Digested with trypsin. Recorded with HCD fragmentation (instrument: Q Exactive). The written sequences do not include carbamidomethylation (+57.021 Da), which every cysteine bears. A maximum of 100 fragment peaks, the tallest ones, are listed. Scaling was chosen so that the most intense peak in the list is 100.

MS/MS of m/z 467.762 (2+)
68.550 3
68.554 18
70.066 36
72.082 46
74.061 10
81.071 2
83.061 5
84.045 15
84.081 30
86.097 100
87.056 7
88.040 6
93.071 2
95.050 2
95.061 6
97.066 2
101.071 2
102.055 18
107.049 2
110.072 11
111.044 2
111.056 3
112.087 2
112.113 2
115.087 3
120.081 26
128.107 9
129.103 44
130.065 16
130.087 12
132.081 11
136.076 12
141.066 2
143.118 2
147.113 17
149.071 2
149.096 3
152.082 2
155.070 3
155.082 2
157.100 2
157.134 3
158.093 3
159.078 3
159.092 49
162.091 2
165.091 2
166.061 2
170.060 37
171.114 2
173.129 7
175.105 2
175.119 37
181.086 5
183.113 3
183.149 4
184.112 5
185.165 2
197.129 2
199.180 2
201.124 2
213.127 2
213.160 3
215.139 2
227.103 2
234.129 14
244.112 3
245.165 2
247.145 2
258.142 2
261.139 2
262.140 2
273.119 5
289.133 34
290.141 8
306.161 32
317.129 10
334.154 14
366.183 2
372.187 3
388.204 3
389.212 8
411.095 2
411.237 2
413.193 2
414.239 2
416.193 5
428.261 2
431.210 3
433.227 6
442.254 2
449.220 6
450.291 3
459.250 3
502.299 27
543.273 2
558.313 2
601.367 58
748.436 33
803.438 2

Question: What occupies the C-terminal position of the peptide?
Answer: Arginine, written R.

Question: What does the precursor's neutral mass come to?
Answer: The value is 933.509 Da, the product of (m/z − 1.00728) and 2.

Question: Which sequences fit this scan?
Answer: WFVLVDR
Confidence in the match: 99%
Lower-ranked matches: none close

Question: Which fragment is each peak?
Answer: 175.119 [y1]; 290.141 [y2]; 389.212 [y3]; 502.299 [y4]; 601.367 [y5]; 748.436 [y6]; 334.154 [b2]; 433.227 [b3]; 158.093 [y1-NH3]; 273.119 [y2-NH3]; 372.187 [y3-NH3]; 306.161 [a2]; 459.250 [parent-NH3^2+]; 185.165 [int VL-CO]; 213.160 [int VL]; 247.145 [int FV]; 72.082 [imm(V)]; 86.097 [imm(L/I)]; 88.040 [imm(D)]; 112.087 [imm(R-NH3)]; 120.081 [imm(F)]; 159.092 [imm(W)]

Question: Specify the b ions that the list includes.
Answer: b2 and b3.

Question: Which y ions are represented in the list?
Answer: y1, y2, y3, y4, y5 and y6.

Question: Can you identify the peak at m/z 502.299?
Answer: m/z 502.299 is due to y4, that is, the last 4 residues (LVDR), charge 1+.

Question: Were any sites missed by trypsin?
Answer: None.